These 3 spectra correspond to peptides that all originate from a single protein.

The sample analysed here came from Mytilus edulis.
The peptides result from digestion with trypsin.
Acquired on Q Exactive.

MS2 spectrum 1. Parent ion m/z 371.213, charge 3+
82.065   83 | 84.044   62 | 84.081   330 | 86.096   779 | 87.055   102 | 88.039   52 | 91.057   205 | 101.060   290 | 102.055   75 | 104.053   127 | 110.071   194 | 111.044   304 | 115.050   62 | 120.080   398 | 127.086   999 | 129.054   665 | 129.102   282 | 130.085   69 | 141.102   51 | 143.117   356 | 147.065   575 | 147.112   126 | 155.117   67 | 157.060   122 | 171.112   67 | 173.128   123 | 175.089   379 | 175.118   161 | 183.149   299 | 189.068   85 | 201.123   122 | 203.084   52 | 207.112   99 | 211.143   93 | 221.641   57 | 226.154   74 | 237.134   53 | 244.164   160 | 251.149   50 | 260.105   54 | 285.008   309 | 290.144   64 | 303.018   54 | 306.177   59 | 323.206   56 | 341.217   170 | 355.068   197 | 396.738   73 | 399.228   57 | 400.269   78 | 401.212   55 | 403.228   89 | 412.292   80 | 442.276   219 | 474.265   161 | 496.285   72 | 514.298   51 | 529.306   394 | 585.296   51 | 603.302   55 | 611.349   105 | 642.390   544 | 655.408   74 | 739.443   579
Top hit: AMGLPLERPK
Conf.: almost certain
Marked peaks: 86.096 imm. L/I | 739.443 y6 | 642.390 y5 | 529.306 y4 | 175.089 a2 | 84.081 imm. K-NH3 | 129.102 y1-H2O | 244.164 y2 | 104.053 imm. M | 147.112 y1 | 400.269 y3 | 102.055 imm. E | 226.154 y2-H2O | 496.285 PLER internal | 130.085 y1-NH3 | 84.044 imm. E-H2O | 260.105 b3 | 203.084 b2

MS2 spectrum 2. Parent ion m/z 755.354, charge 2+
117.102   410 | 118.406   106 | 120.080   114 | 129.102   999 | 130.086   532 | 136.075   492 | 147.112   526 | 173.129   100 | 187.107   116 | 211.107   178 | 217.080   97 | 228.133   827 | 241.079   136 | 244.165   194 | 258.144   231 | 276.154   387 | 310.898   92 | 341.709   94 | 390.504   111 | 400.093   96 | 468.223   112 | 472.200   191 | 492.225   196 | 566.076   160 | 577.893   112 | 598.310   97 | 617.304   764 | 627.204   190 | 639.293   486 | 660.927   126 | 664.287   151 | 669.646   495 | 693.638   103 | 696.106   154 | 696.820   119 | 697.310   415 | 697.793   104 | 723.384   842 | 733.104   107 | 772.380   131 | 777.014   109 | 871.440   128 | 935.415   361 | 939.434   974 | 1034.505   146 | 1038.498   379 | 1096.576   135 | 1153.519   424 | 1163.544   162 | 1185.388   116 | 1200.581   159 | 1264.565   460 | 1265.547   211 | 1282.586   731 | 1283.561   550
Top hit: VQEDVGKDFSEEK
Conf.: almost certain
Marked peaks: 129.102 y1-H2O | 939.434 y8 | 228.133 b2 | 130.086 y1-NH3 | 147.112 y1 | 639.293 y5 | 1264.565 y11-H2O | 1153.519 y10 | 697.310 y12-NH3++ | 276.154 y2 | 1038.498 y9 | 258.144 y2-H2O | 1265.547 y11-NH3 | 492.225 y4 | 472.200 b4 | 211.107 b2-NH3 | 120.080 imm. F | 217.080 SE internal

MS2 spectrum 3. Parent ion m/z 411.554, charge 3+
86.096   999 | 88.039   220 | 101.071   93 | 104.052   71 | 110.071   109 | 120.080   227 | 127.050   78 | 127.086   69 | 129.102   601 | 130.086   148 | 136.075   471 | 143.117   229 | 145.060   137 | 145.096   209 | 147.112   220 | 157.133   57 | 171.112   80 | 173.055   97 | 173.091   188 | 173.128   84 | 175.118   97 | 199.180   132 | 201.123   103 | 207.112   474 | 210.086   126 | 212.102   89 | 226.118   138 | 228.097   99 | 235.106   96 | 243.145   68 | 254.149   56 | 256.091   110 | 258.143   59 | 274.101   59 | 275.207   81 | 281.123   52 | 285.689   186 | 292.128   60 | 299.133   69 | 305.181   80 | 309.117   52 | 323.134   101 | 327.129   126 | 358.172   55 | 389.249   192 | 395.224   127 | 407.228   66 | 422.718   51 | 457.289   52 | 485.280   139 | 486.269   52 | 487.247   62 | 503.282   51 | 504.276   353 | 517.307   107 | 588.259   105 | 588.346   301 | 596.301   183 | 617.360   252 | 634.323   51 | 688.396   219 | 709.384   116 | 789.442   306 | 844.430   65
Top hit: DGTAVTAIDNKK
Conf.: almost certain
Marked peaks: 86.096 imm. L/I | 129.102 y1-H2O | 504.276 y4 | 789.442 y7 | 617.360 y5 | 147.112 y1 | 88.039 a1 | 688.396 y6 | 389.249 y3 | 130.086 y1-NH3 | 145.060 a2 | 395.224 y7++ | 327.129 b4-H2O | 256.091 b3-H2O | 173.055 b2 | 275.207 y2 | 487.247 y4-NH3 | 274.101 b3 | 358.172 DNK internal | 486.269 y4-H2O

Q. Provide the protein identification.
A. Citrate synthase (MEDL_8294, A0A8S3QET5).

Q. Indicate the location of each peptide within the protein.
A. DGTAVTAIDNKK (227-238), VQEDVGKDFSEEK (319-331), AMGLPLERPK (445-454).

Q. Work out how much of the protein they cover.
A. The coverage comes to 35 of 469 residues, or 7%.